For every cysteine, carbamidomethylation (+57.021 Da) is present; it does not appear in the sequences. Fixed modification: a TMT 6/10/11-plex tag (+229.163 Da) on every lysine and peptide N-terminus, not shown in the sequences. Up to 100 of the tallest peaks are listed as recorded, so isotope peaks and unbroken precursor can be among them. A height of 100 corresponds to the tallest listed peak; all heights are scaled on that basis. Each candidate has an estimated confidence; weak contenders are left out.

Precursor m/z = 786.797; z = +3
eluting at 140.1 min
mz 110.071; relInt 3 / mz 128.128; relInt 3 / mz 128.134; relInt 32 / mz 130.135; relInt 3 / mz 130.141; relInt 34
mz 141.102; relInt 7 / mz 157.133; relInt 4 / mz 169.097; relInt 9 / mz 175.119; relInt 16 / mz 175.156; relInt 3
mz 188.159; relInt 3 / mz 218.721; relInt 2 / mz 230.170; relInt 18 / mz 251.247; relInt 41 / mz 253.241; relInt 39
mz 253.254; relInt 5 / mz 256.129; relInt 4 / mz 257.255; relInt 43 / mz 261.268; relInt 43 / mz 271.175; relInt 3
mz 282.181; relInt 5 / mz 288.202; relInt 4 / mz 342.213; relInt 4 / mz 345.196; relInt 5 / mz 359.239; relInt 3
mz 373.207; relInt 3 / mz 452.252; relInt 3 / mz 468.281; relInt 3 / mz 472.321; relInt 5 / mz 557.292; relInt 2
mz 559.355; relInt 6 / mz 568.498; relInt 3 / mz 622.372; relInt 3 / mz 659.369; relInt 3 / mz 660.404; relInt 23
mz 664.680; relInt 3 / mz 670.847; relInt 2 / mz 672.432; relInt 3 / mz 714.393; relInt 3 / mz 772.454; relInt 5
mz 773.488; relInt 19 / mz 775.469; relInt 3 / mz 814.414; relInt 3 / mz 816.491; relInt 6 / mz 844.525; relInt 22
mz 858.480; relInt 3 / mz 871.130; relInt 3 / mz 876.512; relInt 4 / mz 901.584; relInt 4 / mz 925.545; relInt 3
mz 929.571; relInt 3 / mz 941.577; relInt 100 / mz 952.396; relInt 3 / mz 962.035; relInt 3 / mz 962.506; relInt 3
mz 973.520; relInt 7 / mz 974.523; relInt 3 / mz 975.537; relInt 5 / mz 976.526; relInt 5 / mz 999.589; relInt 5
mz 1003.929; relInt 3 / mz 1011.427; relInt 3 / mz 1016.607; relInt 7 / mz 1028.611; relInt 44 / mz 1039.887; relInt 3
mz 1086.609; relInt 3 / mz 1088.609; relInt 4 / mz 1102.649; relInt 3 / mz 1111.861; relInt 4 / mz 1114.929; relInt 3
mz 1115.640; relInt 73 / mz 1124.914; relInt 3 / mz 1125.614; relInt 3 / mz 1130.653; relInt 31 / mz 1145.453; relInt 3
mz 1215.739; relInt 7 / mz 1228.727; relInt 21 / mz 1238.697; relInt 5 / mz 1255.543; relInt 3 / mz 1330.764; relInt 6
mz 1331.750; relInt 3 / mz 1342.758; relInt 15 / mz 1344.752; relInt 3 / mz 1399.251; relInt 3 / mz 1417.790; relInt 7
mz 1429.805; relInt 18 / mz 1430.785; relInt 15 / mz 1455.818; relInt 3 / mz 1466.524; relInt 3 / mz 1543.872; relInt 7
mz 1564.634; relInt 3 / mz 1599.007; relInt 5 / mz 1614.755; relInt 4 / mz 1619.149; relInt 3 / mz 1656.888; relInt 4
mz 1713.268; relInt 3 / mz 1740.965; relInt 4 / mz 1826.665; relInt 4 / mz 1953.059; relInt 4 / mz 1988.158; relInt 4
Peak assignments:
175.119 → y(1)+
288.202 → y(2)+
359.239 → y(3)+
472.321 → y(4)+
559.355 → y(5)+
660.404 → y(6)+
773.488 → y(7)+
844.525 → y(8)+
941.577 → y(9)+
1028.611 → y(10)+
1115.640 → y(11)+
1228.727 → y(12)+
1342.758 → y(13)+
1429.805 → y(14)+
345.196 → b(1)+
816.491 → b(3)+
929.571 → b(4)+
1016.607 → b(5)+
1130.653 → b(6)+
622.372 → b(7)++
1330.764 → b(8)+
1417.790 → b(9)+
271.175 → y(2)-NH3+
342.213 → y(3)-NH3+
999.589 → b(5)-NH3+
901.584 → a(4)+
141.102 → internal-PA-CO
169.097 → internal-PA
256.129 → internal-SPA
282.181 → internal-PAI
373.207 → internal-AITS
230.170 → intact tag
128.128 → reporter
128.134 → reporter
130.135 → reporter
130.141 → reporter
Likeliest peptide: DKNLSNLSSPAITSIALR, confident, 99%
Molecular formula: C97[13C]8H182N26[15N]2O32
Matched intensity: 60%
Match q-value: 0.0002
Observed mass: 2357.369 Da
Order not fixed by the main ion series: K2-N3

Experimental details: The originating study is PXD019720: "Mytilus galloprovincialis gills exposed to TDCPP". The sample was sourced from Mytilus galloprovincialis. Conditions of this sample: run type: fraction series; material: gills; mixed conditions: control, solvent control (acetone) and TDCPP 10 µg/L at 7 and 28 days; extract: high pH reversed-phase peptide fraction; fraction: fraction 7. The digestion used trypsin. The spectra were recorded on LTQ Orbitrap Elite.